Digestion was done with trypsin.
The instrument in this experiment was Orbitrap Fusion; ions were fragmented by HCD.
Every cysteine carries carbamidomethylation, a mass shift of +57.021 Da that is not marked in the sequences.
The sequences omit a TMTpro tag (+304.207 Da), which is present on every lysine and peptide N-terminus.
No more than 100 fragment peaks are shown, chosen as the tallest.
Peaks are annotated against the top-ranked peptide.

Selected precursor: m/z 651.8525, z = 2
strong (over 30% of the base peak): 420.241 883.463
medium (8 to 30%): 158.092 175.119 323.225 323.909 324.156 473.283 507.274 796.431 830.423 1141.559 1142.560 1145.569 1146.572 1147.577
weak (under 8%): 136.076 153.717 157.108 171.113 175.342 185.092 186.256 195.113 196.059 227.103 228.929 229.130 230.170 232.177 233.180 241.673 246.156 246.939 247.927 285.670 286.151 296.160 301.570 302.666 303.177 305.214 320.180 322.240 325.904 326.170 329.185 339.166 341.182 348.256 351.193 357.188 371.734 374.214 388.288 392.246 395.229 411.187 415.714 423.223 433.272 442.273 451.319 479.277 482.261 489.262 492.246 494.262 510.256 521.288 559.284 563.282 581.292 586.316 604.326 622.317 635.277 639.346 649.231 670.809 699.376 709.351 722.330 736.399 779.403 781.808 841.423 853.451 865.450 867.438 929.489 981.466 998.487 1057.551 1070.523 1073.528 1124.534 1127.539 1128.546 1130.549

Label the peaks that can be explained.
157.108: y1-H2O, 158.092: y1-NH3, 171.113: internal VA, 175.119: y1, 185.092: internal SP, 195.113: internal PP, 227.103: internal PE, 229.130: y2-NH3, 246.156: y2, 286.151: y3-NH3, 303.177: y3, 305.214: whole tag, 324.156: internal PPE, 326.170: internal PEV, 357.188: y4-NH3, 374.214: y4, 392.246: a1, 411.187: internal SPPE, 420.241: b1, 423.223: internal PPEV, 473.283: y5, 479.277: a2, 489.262: b2-H2O, 494.262: internal PPEVA, 507.274: b2, 586.316: b3-H2O, 604.326: b3, 699.376: y7, 779.403: y8-NH3, 796.431: y8, 830.423: b5, 865.450: y9-H2O, 883.463: y9, 929.489: b6, 1057.551: b8

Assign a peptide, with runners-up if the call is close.
1. DSPPEVAGAR	confident, 99%